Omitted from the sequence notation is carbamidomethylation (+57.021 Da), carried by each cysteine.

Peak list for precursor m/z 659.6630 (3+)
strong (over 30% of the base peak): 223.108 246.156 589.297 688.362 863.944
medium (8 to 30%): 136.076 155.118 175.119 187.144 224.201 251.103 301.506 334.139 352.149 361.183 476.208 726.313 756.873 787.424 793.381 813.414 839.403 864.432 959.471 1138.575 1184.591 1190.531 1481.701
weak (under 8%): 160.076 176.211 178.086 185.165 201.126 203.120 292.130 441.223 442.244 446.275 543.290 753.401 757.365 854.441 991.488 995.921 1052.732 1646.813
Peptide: SYTLGRDPQGDVVIDDAR (near certain, 99%)
Molecular formula: C83H133N25O31 | Calculated mass: 1975.9599 Da | Mass error: +3.7 ppm | Cleavages seen: 12 of 17 | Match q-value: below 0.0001 | Source protein: FHA domain-containing protein (OGH68_07845, A0ABY6I339) | Location: 24-41 | Organism: Streptomyces peucetius | Neutral mass: 1975.967 Da | Order not fixed by the main ion series: S1-Y2, G5-D7, P8-Q9, G10-D11
Fragment assignments:
mz,ion
136.076,imm(Y)
175.119,y1
223.108,a2
246.156,y2
251.103,b2
334.139,b3-H2O
352.149,b3
361.183,y3
442.244,internal LGRD
476.208,y4
589.297,y5
688.362,y6
756.873,y14^2+
787.424,y7
793.381,b7
813.414,y15^2+
863.944,y16^2+
959.471,y9
1184.591,y11
1190.531,b11
Further peaks fit a co-eluting peptide: VMSTQCMFHTALQHER [z=3] - y3 441.223, y6 753.401, y7 854.441, y9 1138.575

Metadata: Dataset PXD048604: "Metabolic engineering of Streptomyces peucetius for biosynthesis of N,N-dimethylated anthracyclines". The biological source of the sample is Streptomyces peucetius subsp. caesius. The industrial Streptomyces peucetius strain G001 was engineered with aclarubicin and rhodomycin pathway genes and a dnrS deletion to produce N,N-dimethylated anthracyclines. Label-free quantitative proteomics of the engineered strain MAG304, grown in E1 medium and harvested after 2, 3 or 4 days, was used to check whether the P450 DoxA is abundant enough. Digestion of the proteins employed trypsin. Note that the data were acquired on Q Exactive HF with HCD fragmentation.